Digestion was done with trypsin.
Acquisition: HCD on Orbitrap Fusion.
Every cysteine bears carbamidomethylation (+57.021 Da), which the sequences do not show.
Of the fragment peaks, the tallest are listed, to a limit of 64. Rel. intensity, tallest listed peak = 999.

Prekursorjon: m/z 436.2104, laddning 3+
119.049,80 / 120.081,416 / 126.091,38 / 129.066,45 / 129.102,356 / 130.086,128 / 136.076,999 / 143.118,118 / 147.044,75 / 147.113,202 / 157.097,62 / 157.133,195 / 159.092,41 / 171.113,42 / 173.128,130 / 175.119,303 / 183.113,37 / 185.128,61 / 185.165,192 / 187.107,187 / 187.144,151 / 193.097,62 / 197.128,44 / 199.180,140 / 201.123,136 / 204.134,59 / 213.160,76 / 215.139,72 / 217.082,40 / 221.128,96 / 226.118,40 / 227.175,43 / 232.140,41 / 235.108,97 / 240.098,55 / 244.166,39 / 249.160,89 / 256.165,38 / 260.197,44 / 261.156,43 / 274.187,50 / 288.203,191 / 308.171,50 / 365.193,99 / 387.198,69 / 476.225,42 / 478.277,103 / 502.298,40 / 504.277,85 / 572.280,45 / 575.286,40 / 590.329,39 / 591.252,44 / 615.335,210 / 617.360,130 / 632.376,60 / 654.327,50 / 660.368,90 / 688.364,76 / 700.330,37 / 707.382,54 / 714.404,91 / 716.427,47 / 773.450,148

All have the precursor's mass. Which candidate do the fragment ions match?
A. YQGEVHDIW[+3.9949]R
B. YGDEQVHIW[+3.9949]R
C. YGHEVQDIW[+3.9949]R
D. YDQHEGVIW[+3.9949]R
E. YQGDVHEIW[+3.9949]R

Option: B; peptide: YGDEQVHIW[+3.9949]R.

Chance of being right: 0.90
Explained peaks: 136.076 [imm(Y)], 175.119 [y1+], 615.335 [y4+], 478.277 [y3+], 365.193 [y2+], 714.404 [y5+], 193.097 [a2+], 308.171 [y4++], 572.280 [y9++], 159.092 [imm(W)]